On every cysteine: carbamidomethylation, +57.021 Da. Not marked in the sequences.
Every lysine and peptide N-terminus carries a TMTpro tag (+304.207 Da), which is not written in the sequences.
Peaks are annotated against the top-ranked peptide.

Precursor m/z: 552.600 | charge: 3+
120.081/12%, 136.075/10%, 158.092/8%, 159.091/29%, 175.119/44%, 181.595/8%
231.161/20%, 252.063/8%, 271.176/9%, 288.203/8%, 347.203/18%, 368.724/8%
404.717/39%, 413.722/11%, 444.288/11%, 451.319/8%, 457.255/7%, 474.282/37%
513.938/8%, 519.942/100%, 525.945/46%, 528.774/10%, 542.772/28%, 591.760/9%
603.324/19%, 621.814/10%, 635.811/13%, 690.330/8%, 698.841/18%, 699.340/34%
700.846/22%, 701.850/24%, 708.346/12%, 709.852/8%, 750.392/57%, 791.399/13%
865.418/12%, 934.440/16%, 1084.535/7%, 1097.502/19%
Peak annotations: 175.119 -> y1; 288.203 -> y2; 474.282 -> y3; 603.324 -> y4; 750.392 -> y5; 865.418 -> y6; 231.161 -> b1++; 591.760 -> b6++; 158.092 -> y1-NH3; 271.176 -> y2-NH3; 457.255 -> y3-NH3; 934.440 -> y7-H3PO4; 1097.502 -> y8-H3PO4; 347.203 -> b3-H3PO4++; 404.717 -> b4-H3PO4++; 1084.535 -> b6-H3PO4; 542.772 -> b6-H3PO4++; 635.811 -> b7-H3PO4++; 519.942 -> precursor-H3PO4+++; 120.081 -> F immonium; 136.075 -> Y immonium; 159.091 -> W immonium
Rank 1: RYS(+79.97)DFEWLR (99%)
Chemical formula: C67[13C]7H108N17[15N]2O22P; From protein: Sorting nexin-3 (Snx3, O70492); Species: Mus musculus; Measured neutral mass: 1654.778 Da

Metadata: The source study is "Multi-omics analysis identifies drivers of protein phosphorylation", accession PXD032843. Sample species: Mus musculus. Experimental condition: strain: Collaborative Cross strains (mixed in multiplex); material: heart; treatment: fasted 6 hours; extract: Fe-NTA phosphopeptide enrichment; multiplexed samples: male and female mice of 58 Collaborative Cross strains plus pooled reference. Protease used: trypsin. Fragmentation used: HCD.